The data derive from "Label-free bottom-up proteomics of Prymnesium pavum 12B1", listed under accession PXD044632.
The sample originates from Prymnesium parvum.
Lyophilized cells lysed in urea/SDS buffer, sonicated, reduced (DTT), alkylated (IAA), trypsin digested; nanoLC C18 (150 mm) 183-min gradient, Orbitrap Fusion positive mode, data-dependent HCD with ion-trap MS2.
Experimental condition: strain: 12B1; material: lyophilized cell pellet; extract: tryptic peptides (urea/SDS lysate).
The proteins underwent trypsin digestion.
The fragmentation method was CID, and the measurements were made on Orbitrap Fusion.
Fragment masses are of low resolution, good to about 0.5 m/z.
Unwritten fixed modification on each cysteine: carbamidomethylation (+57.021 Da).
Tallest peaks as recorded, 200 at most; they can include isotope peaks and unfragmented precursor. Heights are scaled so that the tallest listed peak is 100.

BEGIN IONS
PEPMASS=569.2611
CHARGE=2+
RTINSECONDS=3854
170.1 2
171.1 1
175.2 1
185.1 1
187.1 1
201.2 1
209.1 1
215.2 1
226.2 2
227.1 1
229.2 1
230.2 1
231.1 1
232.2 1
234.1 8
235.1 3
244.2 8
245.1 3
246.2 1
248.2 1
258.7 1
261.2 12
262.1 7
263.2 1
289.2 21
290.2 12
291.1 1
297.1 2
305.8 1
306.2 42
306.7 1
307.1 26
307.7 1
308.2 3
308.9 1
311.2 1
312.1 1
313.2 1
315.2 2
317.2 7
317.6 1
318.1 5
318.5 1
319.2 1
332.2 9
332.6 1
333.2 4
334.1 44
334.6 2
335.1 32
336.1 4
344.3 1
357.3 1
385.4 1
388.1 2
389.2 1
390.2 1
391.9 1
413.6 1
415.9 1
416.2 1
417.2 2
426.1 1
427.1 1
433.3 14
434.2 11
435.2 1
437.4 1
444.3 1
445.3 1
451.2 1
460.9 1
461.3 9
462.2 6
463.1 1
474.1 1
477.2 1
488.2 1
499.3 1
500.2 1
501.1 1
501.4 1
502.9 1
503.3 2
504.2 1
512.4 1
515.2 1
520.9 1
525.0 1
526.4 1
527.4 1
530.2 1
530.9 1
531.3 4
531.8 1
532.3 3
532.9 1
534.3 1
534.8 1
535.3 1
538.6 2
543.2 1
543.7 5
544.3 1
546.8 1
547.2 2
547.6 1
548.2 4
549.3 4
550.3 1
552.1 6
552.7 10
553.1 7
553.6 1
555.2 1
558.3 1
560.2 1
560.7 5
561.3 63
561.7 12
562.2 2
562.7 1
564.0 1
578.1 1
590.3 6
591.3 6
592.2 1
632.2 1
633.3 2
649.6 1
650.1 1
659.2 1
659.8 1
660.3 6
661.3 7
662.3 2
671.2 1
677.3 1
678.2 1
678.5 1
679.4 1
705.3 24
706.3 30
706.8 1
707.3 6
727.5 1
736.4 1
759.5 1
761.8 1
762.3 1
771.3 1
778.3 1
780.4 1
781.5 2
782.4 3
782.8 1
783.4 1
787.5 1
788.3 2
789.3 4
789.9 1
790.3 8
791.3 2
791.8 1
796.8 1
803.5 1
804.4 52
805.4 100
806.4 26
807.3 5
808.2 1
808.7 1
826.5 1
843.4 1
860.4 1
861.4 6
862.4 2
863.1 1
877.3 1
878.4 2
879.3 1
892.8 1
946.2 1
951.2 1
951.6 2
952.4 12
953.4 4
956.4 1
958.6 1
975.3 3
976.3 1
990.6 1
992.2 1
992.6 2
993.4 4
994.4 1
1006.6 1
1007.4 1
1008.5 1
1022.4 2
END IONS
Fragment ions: 261.2 y2+ +NK; 332.2 y3+ +A; 461.3 y4+ +E; 590.3 y5+ +E; 705.3 y6+ +D; 804.4 y7+ +V; 334.1 b2+ +WF; 433.3 b3+ +V; 548.2 b4+ +D; 806.4 b6+ +EE; 244.2 y2-NH3+; 315.2 y3-NH3+; 306.2 a2+; 807.3 b6+ M+1
Proposed peptide: WFVDEEANK - firm, 99%
PTMs: none
Matched intensity: 30%
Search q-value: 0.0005
Protein match: Calreticulin (AB1Y20_008697, A0AB34IS83)
Residues: 52-60
Protein's organism: Prymnesium parvum
Precursor neutral mass: 1136.508 Da
Order not shown by the fragments: W1-F2, N8-K9